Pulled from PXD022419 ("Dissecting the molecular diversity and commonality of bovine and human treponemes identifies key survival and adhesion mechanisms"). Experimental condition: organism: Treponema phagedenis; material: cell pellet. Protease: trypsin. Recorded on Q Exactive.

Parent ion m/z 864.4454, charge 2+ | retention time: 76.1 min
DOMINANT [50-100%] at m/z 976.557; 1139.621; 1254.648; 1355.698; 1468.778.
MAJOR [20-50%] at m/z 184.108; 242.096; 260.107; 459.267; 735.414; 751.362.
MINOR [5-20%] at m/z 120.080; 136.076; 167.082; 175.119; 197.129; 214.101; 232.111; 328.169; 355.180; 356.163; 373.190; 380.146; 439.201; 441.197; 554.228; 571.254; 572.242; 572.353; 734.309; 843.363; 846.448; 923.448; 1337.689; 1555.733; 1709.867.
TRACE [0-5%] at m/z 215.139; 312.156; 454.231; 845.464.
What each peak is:
Y immonium: 136.076
y1: 175.119
internal IT-H2O: 197.129
internal IT: 215.139
a2: 232.111
b2-H2O: 242.096
b2: 260.107
b3-H2O: 355.180
b3-NH3: 356.163
b3: 373.190
internal TDY: 380.146
y4: 459.267
b5-H2O: 571.254
b5-NH3: 572.242
y5: 572.353
y6: 735.414
y7-NH3: 846.448
y8: 976.557
y9: 1139.621
y10: 1254.648
y11-H2O: 1337.689
y11: 1355.698
y12: 1468.778
Proposed sequence: QMITDYIQYLGNLR (confidence 0.99)
Mods: none | Chemical formula: C77H122N20O23S | Calculated mass: 1726.8712 Da | Mass error: +2.9 ppm | Intensity explained: 78% | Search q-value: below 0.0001 | Protein: Ribonucleoside-diphosphate reductase subunit beta (nrdB, A0A0B7GXB1) | Position in protein: 284-297 | Neutral mass: 1726.876 Da